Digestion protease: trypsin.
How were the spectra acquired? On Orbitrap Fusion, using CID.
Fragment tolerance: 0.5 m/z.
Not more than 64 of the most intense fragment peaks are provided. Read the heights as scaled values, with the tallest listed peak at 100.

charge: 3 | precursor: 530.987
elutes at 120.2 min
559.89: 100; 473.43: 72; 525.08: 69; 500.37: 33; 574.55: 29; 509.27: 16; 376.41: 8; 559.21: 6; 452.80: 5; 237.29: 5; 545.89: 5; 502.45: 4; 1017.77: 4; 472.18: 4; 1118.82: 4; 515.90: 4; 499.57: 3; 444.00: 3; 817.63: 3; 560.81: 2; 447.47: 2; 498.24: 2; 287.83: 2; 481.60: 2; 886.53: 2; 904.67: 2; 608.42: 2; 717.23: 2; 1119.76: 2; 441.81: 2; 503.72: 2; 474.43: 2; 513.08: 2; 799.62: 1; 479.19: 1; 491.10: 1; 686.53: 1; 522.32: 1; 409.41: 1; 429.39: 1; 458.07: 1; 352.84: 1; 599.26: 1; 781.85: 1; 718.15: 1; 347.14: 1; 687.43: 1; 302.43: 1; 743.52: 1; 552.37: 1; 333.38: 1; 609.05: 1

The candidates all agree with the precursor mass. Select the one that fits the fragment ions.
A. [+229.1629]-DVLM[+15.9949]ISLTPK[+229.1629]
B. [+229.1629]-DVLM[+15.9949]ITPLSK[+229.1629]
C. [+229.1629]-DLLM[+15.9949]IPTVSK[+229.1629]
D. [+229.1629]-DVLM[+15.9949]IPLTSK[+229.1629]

A

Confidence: 99%
Fragment matches:
ion	m/z
y1+	376.41
y2+	473.43
y2++	237.29
y3+	574.55
y3++	287.83
b5+	817.63
b6+	904.67
b6++	452.80
b7+	1017.77
b8+	1118.82
b8++	559.89
b6-H2O++	444.00
b7-H2O++	500.37
b7++ or y7-H2O++	509.27
p-H2O+++	525.08
y2+ M+1	474.43
b8+ M+1	1119.76